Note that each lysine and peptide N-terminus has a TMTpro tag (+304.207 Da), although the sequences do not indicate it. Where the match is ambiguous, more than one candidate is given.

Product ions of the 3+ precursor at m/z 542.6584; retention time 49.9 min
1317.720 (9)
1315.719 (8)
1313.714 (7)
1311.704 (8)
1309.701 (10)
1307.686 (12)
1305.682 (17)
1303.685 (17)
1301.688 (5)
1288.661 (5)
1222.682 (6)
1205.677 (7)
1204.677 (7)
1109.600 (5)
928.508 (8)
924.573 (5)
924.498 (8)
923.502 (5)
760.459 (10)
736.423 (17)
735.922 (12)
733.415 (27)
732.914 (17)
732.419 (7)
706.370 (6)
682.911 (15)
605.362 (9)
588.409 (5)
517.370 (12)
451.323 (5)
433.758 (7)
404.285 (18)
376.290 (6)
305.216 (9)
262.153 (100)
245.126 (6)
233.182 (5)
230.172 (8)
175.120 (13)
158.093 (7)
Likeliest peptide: VLAGDKGDSR, high
Modified residues: only the fixed ones | Calculated mass: 1624.9394 Da | Share of listed intensity explained: 51% | Precursor neutral mass: 1624.953 Da
Interpreted peaks:
- y1-NH3, 158.093
- y1, 175.120
- y2-NH3, 245.126
- y2, 262.153
- whole tag, 305.216
- a1, 376.290
- b1, 404.285
- y5^2+, 433.758
- b2, 517.370
- b3, 588.409
- int. GDK, 605.362
- b8^2+, 682.911
- b5, 760.459
- y8, 1109.600
- y9-H2O, 1204.677
- y9-H2O isotope, 1205.677
- y9, 1222.682

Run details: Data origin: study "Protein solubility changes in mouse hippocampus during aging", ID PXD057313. This one is from Mus musculus. Recorded for this sample: run type: fraction series; material: hippocampus; fraction: 6. The digest was prepared with trypsin. These are HCD spectra acquired on Orbitrap Exploris 480.